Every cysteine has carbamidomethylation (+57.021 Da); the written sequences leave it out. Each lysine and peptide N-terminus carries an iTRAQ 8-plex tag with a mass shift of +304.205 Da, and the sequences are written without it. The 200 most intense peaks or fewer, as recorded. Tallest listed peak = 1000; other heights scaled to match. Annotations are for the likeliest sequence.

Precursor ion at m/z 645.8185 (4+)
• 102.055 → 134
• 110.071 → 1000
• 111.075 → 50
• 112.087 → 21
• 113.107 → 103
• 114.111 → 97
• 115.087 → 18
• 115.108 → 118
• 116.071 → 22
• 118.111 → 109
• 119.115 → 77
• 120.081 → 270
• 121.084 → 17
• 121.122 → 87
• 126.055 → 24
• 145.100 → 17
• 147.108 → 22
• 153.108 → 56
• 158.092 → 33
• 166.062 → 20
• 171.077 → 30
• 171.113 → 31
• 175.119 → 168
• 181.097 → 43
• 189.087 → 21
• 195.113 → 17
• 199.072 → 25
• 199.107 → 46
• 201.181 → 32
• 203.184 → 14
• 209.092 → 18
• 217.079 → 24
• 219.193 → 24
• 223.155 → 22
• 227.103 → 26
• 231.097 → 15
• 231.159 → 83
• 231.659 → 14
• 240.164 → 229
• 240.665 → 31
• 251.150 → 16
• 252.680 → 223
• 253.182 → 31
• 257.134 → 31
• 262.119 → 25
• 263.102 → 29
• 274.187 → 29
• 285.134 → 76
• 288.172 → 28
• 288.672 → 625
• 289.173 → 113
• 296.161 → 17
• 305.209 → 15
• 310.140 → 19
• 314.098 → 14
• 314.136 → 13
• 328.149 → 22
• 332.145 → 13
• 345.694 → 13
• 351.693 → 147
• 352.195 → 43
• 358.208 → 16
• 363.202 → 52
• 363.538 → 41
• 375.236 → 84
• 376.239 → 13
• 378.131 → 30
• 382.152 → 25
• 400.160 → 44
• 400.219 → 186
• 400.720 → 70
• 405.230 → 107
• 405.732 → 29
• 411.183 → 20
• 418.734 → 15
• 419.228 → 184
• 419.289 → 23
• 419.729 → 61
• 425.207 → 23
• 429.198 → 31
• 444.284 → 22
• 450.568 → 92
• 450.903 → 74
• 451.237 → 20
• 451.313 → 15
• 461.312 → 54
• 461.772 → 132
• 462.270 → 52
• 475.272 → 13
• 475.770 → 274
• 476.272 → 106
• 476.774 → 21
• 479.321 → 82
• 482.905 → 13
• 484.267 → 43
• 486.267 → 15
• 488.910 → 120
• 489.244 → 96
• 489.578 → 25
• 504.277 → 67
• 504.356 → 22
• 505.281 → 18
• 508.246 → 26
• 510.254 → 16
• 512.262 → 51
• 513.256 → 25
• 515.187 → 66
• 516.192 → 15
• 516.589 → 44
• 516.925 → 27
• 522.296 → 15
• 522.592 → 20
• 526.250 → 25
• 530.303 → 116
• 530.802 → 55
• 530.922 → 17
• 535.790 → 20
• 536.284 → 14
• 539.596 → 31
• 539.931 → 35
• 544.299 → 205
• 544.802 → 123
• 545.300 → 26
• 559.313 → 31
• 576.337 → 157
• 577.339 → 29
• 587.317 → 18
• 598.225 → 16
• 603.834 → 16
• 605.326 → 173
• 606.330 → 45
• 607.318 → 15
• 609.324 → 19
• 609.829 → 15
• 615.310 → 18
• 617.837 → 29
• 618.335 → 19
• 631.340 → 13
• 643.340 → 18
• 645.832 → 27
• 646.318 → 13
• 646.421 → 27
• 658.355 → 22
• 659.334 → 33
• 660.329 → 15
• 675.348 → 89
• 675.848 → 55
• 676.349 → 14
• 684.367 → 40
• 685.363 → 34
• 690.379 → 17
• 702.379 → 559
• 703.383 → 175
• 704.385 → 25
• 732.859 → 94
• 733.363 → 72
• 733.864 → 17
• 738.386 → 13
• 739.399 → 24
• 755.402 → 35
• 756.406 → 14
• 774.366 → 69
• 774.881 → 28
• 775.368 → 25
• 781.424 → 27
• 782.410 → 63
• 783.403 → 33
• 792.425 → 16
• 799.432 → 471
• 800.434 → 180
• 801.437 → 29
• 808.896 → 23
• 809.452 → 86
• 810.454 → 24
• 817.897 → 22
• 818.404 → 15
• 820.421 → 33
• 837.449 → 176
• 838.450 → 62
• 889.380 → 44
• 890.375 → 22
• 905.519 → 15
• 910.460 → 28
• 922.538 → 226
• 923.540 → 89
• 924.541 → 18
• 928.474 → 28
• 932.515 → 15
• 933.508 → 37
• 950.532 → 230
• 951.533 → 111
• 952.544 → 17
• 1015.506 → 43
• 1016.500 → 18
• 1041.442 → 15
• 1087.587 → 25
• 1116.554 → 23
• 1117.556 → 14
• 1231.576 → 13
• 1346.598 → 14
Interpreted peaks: 175.12 -> y1 +R; 274.19 -> y2 +V; 375.24 -> y3 +T; 504.28 -> y4 +E; 605.33 -> y5 +T; 702.38 -> y6 +P; 351.69 -> y6^2; 799.43 -> y7 +P; 400.22 -> y7^2; 928.47 -> y8 +E; 1015.51 -> y9 +S; 508.25 -> y9^2; 1116.55 -> y10 +T; 1231.58 -> y11 +D; 1346.60 -> y12 +D; 461.31 -> b1 +R; 231.16 -> b1^2; 576.34 -> b2 +N(deam); 288.67 -> b2^2; 690.38 -> b4 +GG; 345.69 -> b4^2; 837.45 -> b5 +F; 419.23 -> b5^2; 950.53 -> b6 +I; 475.77 -> b6^2; 1087.59 -> b7 +H; 544.30 -> b7^2; 363.20 -> b7^3; 617.84 -> b8^2 +F; 675.35 -> b9^2 +D; 450.57 -> b9^3; 732.86 -> b10^2 +D; 488.91 -> b10^3; 522.59 -> b11^3 +T; 158.09 -> y1-17; 358.21 -> y3-17; 486.27 -> y4-18; 587.32 -> y5-18; 684.37 -> y6-18; 781.42 -> y7-18; 782.41 -> y7-17; 910.46 -> y8-18; 559.31 -> b2-17; 820.42 -> b5-17; 932.52 -> b6-18; 933.51 -> b6-17; 535.79 -> b7-17^2; 609.32 -> b8-17^2; 774.37 -> b11-18^2; 774.88 -> b11-17^2; 817.90 -> b12-18^2; 809.45 -> a5; 922.54 -> a6; 171.08 -> internal TS-18; 171.11 -> internal PT-28; 181.10 -> internal PT-18; 189.09 -> internal TS; 195.11 -> internal PP; 199.07 -> internal DT-18; 199.11 -> internal PT; 209.09 -> internal EP-18; 217.08 -> internal DT; 223.16 -> internal IH-28; 227.10 -> internal EP; 231.10 -> internal TE; 251.15 -> internal IH; 262.12 -> internal GGF; 263.10 -> internal FD; 285.13 -> internal HF; 296.16 -> internal PPT; 310.14 -> internal PTE-18; 314.14 -> internal SEP; 328.15 -> internal PTE; 332.15 -> internal TET; 378.13 -> internal FDD; 400.16 -> internal HFD; 429.20 -> internal PTET; 515.19 -> internal HFDD; 526.25 -> internal PPTET; 102.06 -> Imm-E; 110.07 -> Imm-H; 112.09 -> Imm-R-17; 113.11 -> tag reporter; 114.11 -> tag reporter; 115.11 -> tag reporter; 118.11 -> tag reporter; 119.12 -> tag reporter; 121.12 -> tag reporter; 111.08 -> Imm-H iso1; 231.66 -> b1^2 iso1; 289.17 -> b2^2 iso1; 352.20 -> y6^2 iso1; 363.54 -> b7^3 iso1; 376.24 -> y3 iso1; 400.72 -> y7^2 iso1; 419.73 -> b5^2 iso1; 450.90 -> b9^3 iso1; 451.24 -> b9^3 iso2; 476.27 -> b6^2 iso1; 476.77 -> b6^2 iso2; 489.24 -> b10^3 iso1; 489.58 -> b10^3 iso2; 505.28 -> y4 iso1; 516.19 -> internal HFDD iso1; 544.80 -> b7^2 iso1; 545.30 -> b7^2 iso2; 577.34 -> b2 iso1; 606.33 -> y5 iso1; 609.83 -> b8-17^2 iso1; 618.34 -> b8^2 iso1; 675.85 -> b9^2 iso1; 676.35 -> b9^2 iso2; 703.38 -> y6 iso1; 704.39 -> y6 iso2; 733.36 -> b10^2 iso1; 733.86 -> b10^2 iso2; 800.43 -> y7 iso1; 801.44 -> y7 iso2; 810.45 -> a5 iso1; 818.40 -> b12-18^2 iso1; 838.45 -> b5 iso1; 923.54 -> a6 iso1; 924.54 -> a6 iso2; 951.53 -> b6 iso1; 952.54 -> b6 iso2; 1117.56 -> y10 iso1
ID: RN(deam)GGFIHFDDTSEPPTETVR
Certainty: 99%
Formula: C105[13C]7H170N31[15N]O38
Theoretical neutral mass: 2579.2559 Da
Precursor mass error: -4.3 ppm
Explained intensity: 78%
Cleavages seen: 18 of 19
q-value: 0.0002
Stretches of unproven order: none

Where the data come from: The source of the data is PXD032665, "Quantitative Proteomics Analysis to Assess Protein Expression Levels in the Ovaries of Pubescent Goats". Sample species: Capra hircus. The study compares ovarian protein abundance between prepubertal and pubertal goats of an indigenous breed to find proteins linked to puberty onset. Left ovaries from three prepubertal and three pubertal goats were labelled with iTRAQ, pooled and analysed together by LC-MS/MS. Proteins were proteolysed with trypsin. Mass spectrometer used: Q Exactive HF.